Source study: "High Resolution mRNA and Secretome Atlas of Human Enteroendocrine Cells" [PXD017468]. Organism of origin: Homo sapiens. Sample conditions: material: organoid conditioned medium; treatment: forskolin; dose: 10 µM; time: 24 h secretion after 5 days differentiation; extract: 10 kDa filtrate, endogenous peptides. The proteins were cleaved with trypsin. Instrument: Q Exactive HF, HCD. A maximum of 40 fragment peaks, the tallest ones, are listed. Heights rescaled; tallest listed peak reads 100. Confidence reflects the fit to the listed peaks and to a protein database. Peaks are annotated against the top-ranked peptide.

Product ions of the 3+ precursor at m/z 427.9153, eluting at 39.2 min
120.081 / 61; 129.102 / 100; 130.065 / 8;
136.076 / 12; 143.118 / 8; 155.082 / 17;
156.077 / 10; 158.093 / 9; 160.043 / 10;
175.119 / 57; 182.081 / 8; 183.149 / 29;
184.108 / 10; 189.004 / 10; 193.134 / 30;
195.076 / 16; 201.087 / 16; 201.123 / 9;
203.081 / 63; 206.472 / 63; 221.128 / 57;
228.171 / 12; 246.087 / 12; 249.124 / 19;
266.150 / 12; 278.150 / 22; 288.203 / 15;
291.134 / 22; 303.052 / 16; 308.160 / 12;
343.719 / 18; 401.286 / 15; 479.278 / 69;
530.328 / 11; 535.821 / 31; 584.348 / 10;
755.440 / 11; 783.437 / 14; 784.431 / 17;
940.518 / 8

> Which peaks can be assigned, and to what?
y1 +R: 175.119
y2 +L: 288.203
y3 +L: 401.286
y4 +E: 530.328
y5 2+ +R: 343.719
y8 2+ +GVD: 479.278
y9 2+ +L: 535.821
y10 2+ +P: 584.348
y1-NH3: 158.093
y6-NH3: 784.431
y8-NH3: 940.518
b2-NH3: 195.076
b3-NH3: 308.160
a2: 184.108

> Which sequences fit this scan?
NPLGVDRELLR
Confidence in the match: 0.99